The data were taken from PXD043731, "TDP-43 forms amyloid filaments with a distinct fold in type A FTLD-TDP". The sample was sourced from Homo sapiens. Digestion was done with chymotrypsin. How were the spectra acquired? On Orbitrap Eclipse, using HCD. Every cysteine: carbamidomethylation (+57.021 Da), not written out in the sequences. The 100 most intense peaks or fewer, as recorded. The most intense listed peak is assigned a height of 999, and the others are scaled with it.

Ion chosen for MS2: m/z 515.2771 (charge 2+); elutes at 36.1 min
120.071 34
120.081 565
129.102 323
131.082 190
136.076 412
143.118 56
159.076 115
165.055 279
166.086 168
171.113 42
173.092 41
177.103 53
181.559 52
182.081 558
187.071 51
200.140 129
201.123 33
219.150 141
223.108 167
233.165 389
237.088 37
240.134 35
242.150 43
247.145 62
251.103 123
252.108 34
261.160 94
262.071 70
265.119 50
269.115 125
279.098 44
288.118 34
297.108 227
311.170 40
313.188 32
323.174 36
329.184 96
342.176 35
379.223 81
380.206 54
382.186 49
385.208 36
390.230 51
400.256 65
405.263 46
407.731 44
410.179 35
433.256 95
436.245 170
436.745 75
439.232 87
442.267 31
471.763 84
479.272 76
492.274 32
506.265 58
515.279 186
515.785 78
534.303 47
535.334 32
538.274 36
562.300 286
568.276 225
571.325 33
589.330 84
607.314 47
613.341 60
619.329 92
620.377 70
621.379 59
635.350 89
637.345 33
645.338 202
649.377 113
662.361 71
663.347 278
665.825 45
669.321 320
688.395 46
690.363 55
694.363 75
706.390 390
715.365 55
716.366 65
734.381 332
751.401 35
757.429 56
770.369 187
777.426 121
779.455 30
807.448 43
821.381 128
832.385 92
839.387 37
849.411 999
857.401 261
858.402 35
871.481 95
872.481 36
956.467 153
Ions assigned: 120.081 Imm-F, 131.082 a2, 159.076 b2, 166.086 y1, 223.108 y2, 379.223 y7 2+, 382.186 a5, 407.731 y8 2+, 410.179 b5, 436.245 y9 2+, 436.745 y9 2+ 13C, 471.763 y10 2+, 515.279 precursor 2+, 515.785 precursor 2+ 13C, 538.274 b6, 619.329 b7-H2O, 620.377 y6, 637.345 b7, 694.363 b8, 757.429 y7, 779.455 a9, 807.448 b9, 871.481 y9, 872.481 y9 13C
Assignment: SAGGHKVGLGF
Match probability: 0.99
Calculated monoisotopic mass: 1028.5403 Da
Precursor mass error: -0.7 ppm
Bond coverage: 10 of 10
Measured neutral mass: 1028.540 Da
Another precursor seems to contribute: FIAKEVSTTERTY (3+, m/z 515.60): 182.081 y1, 261.160 b2, 439.232 y3, 568.276 y4, 669.321 y5, 770.369 y6, 857.401 y7, 956.467 y8